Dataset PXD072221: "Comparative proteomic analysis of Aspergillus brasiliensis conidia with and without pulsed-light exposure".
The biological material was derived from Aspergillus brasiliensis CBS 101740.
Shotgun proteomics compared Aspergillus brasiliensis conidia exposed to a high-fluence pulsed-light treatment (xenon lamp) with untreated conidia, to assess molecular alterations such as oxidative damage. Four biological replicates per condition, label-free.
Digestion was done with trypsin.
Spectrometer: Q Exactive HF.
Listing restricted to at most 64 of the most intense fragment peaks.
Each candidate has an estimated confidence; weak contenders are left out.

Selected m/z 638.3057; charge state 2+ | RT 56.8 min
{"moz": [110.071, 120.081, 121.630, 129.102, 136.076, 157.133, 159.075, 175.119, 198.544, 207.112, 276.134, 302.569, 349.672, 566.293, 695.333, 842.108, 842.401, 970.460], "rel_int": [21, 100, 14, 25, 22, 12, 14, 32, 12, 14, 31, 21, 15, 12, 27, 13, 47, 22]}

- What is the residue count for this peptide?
  Residues: 10.

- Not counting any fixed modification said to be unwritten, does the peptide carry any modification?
  No, nothing to report.

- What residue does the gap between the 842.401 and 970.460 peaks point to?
  The observed gap, 128.059, agrees with the residue mass of glutamine (Q), 128.059.

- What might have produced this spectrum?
  ASFQFEEYVR [firm]

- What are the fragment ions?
  imm F at 120.08 | imm Y at 136.08 | b2 at 159.08 | y1 at 175.12 | internal FQ at 276.13 | y4 at 566.29 | y5 at 695.33 | y6 at 842.40 | y7 at 970.46

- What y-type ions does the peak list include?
  y1, y4, y5, y6 and y7.

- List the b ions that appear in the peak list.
  b2.